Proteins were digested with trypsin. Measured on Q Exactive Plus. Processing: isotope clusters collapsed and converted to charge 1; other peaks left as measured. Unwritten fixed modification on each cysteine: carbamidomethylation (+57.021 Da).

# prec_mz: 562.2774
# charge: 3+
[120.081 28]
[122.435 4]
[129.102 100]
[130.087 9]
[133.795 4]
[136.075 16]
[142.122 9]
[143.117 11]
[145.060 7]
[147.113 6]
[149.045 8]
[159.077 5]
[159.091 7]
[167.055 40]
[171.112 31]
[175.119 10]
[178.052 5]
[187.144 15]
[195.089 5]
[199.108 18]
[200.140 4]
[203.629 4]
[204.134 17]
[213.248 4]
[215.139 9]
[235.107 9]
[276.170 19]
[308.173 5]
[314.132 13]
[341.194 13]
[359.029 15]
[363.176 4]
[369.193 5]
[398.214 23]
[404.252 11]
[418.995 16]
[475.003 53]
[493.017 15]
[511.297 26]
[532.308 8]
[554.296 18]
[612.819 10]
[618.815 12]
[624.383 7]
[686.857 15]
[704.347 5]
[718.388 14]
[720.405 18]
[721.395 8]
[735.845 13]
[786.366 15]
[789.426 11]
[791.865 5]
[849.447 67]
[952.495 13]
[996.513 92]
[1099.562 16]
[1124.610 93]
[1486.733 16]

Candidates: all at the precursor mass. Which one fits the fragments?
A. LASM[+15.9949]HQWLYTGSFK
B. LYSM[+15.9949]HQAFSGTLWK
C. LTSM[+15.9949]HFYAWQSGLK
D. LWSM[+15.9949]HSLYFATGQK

C
Matched ions (b and y): 2 for A, 2 for B, 11 for C and 2 for D.

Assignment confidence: 0.99
Ions assigned: immonium F at 120.081 | y1-18 at 129.102 | y1-17 at 130.087 | immonium Y at 136.075 | y1 at 147.113 | immonium W at 159.091 | a2 at 187.144 | b2 at 215.139 | y4 at 404.252 | y5 at 532.308 | y10^2+ at 618.815 | y6 at 718.388 | y12^2+ at 735.845 | y13^2+ at 786.366 | y7 at 789.426 | y8 at 952.495 | y9 at 1099.562